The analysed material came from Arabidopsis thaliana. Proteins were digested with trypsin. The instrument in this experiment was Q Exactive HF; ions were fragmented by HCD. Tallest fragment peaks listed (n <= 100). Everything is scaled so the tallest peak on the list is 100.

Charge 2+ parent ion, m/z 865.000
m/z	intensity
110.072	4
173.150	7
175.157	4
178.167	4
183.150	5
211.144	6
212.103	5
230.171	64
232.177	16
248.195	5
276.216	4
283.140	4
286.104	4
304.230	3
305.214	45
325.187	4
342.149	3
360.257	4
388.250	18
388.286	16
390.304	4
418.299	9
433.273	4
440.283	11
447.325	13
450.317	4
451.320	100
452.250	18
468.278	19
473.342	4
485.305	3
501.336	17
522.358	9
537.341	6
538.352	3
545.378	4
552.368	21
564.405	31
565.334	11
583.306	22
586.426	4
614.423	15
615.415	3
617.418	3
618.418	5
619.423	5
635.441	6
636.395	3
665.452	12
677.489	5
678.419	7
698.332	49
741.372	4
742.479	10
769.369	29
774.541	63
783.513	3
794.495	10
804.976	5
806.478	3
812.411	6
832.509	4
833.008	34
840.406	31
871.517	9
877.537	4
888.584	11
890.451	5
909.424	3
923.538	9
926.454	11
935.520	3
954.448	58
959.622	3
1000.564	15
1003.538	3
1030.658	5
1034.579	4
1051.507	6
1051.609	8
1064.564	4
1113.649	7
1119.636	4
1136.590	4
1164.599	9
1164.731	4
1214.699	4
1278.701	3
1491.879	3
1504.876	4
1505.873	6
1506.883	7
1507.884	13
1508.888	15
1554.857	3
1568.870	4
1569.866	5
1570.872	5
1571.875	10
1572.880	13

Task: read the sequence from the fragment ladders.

The neutral mass of the precursor (m/z 865.000, 2+) is 1727.985 Da.

Here is the y series, read from the C-terminus and starting from water plus a proton (19.018):
y1 451.320: +432.302 = K(+304.21)
y2 552.368: +101.048 = T
y3 665.452: +113.084 = L/I
y4 794.495: +129.043 = E
y5 923.538: +129.043 = E
From the last y ion up to MH+: 805.45 = a gap, not read here

b ladder as read from the N-terminus, with a proton (1.007) as the base:
b1 452.250: +451.243 = M(+15.99) with the terminal +304.21
b2 565.334: +113.084 = L/I
b3 678.419: +113.085 = L/I
b4 806.478: +128.059 = Q
b5 935.520: +129.042 = E
b6 1064.564: +129.044 = E
b8 1278.701: +214.137 = perhaps L/I + T (order unknown)
Last b -> MH+ - H2O (whole peptide): 432.28 = K(+304.21)

We match the spectrum to (tmtpro)-M(ox)IIQEELTK(tmtpro), calculated mass 1727.999 Da. Caveat: nothing in these steps tells L from I.

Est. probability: 90%
Interpreted peaks: 305.214 = tag ion | 451.320 = y1 | 452.250 = b1 | 501.336 = b2-64 | 537.341 = a2 | 552.368 = y2 | 565.334 = b2 | 614.423 = b3-64 | 665.452 = y3 | 678.419 = b3 | 742.479 = b4-64 | 794.495 = y4 | 806.478 = b4 | 833.008 = precursor-64(2+) | 871.517 = b5-64 | 923.538 = y5 | 935.520 = b5 | 1000.564 = b6-64 | 1034.579 = y6-17 | 1064.564 = b6 | 1113.649 = b7-64 | 1214.699 = b8-64 | 1278.701 = b8
Looks chimeric with: (tmtpro)-YDDAANPLLK(tmtpro) [z=2] - 564.405 = y2 | 583.306 = b2 | 677.489 = y3 | 698.332 = b3 | 769.369 = b4 | 774.541 = y4 | 840.406 = b5 | 888.584 = y5 | 954.448 = b6 | 959.622 = y6 | 1030.658 = y7 | 1051.507 = b7